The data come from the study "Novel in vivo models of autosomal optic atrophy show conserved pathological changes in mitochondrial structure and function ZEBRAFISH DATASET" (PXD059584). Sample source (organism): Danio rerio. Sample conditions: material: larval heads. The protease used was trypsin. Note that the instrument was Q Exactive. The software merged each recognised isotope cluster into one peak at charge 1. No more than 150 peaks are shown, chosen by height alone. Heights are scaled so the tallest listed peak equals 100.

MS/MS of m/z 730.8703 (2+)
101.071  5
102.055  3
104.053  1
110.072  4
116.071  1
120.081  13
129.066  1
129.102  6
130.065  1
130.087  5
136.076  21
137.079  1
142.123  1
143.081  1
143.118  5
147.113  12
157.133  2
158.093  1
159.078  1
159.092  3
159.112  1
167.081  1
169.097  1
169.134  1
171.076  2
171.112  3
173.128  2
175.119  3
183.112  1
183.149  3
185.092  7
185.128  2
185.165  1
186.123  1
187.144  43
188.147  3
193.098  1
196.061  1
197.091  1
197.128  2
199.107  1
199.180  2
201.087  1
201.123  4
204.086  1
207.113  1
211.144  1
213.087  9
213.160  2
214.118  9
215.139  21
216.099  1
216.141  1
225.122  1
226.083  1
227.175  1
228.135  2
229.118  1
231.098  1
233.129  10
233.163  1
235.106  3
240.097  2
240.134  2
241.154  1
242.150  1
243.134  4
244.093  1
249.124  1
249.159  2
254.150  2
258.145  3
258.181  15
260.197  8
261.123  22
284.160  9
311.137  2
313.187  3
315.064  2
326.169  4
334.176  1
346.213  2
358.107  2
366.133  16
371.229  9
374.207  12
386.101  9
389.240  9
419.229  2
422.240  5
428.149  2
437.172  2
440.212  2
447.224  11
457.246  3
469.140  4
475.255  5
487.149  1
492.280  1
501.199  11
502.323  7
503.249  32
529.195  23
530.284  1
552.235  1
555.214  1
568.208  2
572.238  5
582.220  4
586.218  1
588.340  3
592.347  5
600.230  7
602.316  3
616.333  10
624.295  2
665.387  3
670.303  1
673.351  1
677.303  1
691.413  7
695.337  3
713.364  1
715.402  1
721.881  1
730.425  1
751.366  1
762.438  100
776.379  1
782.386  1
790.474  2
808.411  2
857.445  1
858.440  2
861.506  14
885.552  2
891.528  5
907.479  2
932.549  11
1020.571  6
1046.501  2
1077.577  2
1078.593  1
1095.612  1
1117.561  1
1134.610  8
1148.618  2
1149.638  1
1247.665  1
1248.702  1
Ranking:
#1 TLC(+47.98)YAVPYIEIK | 90%
Mods: trioxidation on C3
Formula: C67H105N13O21S
Theoretical neutral mass: 1459.7269 Da
Precursor mass error: -0.6 ppm
Share of listed intensity explained: 63%
Precursor neutral mass: 1459.726 Da
Annotation:
147.11	y1
260.20	y2
389.24	y3
502.32	y4
665.39	y5
762.44	y6
861.51	y7
932.55	y8
1095.61	y9
215.14	b2
366.13	b3
529.20	b4
600.23	b5
129.10	y1-H2O
130.09	y1-NH3
371.23	y3-H2O
197.13	b2-H2O
582.22	b5-H2O
187.14	a2
501.20	a4
572.24	a5
143.12	int AV-CO
171.11	int AV
207.11	int YA-CO
225.12	int IE-H2O
233.13	int PY-CO
235.11	int YA
243.13	int IE
261.12	int PY
315.06	int C(+47.98)Y
334.18	int YAV
374.21	int PYI
386.10	int C(+47.98)YA
428.15	int LC(+47.98)Y
503.25	int PYIE
616.33	int PYIEI
102.06	immonium E
136.08	immonium Y
137.08	immonium Y 13C
188.15	a2 13C
216.14	b2 13C